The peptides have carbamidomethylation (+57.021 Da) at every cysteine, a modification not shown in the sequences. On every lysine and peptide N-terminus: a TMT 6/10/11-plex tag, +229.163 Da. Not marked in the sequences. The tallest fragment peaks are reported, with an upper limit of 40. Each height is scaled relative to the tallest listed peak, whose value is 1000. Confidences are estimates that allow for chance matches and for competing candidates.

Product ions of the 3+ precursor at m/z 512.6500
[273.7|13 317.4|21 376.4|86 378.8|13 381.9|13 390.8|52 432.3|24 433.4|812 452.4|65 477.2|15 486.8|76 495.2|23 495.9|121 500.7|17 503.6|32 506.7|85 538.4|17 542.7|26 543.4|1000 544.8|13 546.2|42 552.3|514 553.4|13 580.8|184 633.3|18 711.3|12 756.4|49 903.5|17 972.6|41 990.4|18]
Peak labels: 376.4 y1, 433.4 y2, 495.9 y5++, 432.3 b2, 546.2 b3, 903.5 b4, 452.4 b4++, 552.3 b6++, 580.8 b7++, 972.6 y5-H2O, 486.8 y5-H2O++, 543.4 b6-H2O++, 506.7 precursor-H2O+++
Best match: DSNKLSGK, near certain
Chemical formula: C58[13C]12H121N14[15N]3O20
Monoisotopic mass: 1534.9287 Da
Precursor error: -0.4 ppm
Matched intensity: 89%
Cleavages seen: 5 of 7
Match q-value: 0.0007
Protein match: Multidrug and toxin extrusion protein 1 (Slc47a1, Q8K0H1)
Position in protein: 530-537
Taxon: Mus musculus
Observed mass: 1534.928 Da

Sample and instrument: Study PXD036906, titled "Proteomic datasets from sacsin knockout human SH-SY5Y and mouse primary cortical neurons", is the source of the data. The sample material stems from Mus musculus. Proteins were subjected to digestion with trypsin. Fragmentation mode: CID. The fragment scans are low resolution (about ±0.5 m/z).